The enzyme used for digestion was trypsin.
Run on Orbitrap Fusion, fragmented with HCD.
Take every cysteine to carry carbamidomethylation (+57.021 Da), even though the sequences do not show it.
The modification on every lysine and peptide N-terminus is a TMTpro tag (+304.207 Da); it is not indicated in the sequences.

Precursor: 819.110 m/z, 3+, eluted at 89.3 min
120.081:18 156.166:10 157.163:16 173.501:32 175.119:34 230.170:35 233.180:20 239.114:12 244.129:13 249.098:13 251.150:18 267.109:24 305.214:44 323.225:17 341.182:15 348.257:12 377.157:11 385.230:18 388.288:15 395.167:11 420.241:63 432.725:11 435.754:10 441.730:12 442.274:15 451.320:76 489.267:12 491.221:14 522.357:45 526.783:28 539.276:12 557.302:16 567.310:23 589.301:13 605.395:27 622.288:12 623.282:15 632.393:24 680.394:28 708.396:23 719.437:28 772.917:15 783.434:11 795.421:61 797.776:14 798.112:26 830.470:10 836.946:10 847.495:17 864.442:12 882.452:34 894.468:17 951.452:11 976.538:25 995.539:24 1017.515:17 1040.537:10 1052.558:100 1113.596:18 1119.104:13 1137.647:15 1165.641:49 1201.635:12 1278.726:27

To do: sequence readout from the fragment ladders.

For the precursor at m/z 819.110 in charge state 3+, the neutral mass is 2454.308 Da.

For the y series, read from the C-terminus and start from water plus a proton (19.018):
y1 451.320: +432.302 = K(+304.21)
y2 522.357: +71.037 = A
y4 783.434: +261.077 = a gap that could be C(+57.02) + T, or M(+15.99) + N
y6 1040.537: +257.103 = a gap that could be A + W, or C(+57.02) + P, or E + Q
Final y -> MH+: 1414.78 = residues not identified by this step

In the b series, reading runs from the N-terminus and begins at a proton (1.007):
b1 420.241: +419.234 = D with the terminal +304.21
b2 567.310: +147.069 = F
b3 680.394: +113.084 = L/I
b4 795.421: +115.027 = D
b5 882.452: +87.031 = S
b6 995.539: +113.087 = L/I
b7 1052.558: +57.019 = G
b8 1165.641: +113.083 = L/I
b9 1278.726: +113.085 = L/I

Given the precursor mass, the b ion at 1278.726 and the y ion at 1040.537 break bonds that are 137.06 apart: H

Sequence with mass gaps: DFLDSLGLLH[gap 257.103][gap 261.077]AK. Read L as L or I.

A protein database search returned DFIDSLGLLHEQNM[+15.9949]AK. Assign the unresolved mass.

Gap 257.103 -> EQ (257.101)
Gap 261.077 -> NM[+15.9949] (261.078)
Whole peptide: calculated 2454.307 Da, measured 2454.308.

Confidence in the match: 99%
Annotation:
  1052.558 b7
  451.320 y1
  420.241 b1
  795.421 b4
  1165.641 b8
  522.357 y2
  305.214 whole tag
  882.452 b5
  719.437 y4-CH4SO
  680.394 b3
  605.395 y3-CH4SO
  1278.726 b9
  798.112 precursor-CH4SO³⁺+i
  976.538 y6-CH4SO
  267.109 HE internal
  995.539 b6
  708.396 b10²⁺
  567.310 b2
  120.081 imm F
  251.150 LH internal
  1113.596 y7-CH4SO
  847.495 y5-CH4SO
  894.468 y5-NH3
  557.302 y7-CH4SO²⁺
  772.917 b11²⁺
  1137.647 a8
  797.776 precursor-CH4SO³⁺
  589.301 y7²⁺
  249.098 HE-H2O internal
  864.442 b5-H2O
  239.114 HE-CO internal
  377.157 HEQ-H2O internal
  395.167 HEQ internal
  783.434 y4
  836.946 b12²⁺
  1040.537 y6